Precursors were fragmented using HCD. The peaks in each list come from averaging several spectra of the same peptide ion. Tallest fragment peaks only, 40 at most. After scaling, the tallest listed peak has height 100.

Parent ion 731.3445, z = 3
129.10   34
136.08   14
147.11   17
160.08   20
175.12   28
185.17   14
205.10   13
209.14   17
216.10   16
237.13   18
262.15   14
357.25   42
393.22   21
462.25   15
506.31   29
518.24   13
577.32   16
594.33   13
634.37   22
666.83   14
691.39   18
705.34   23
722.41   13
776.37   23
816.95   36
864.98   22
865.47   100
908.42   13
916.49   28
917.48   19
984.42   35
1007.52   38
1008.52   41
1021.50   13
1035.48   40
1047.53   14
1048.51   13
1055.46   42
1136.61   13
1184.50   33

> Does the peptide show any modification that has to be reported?
Yep: methylthio (MMTS) blocking on N15.

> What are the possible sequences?
* HVGVLQGSTQEAYAN[+45.9877]ETWR: 99%

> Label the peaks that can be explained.
136.08 Imm-Y | 175.12 y1 | 209.14 a2 | 237.13 b2 | 393.22 b4 | 462.25 y3 | 506.31 b5 | 634.37 b6 | 691.39 b7 | 1007.52 b10 | 1008.52 b10 isotope

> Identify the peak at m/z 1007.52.
The ion at m/z 1007.52 is b10, corresponding to the first 10 residues (HVGVLQGSTQ), charge 1+.

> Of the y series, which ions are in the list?
y1 and y3.

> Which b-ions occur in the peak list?
b2, b4, b5, b6, b7 and b10.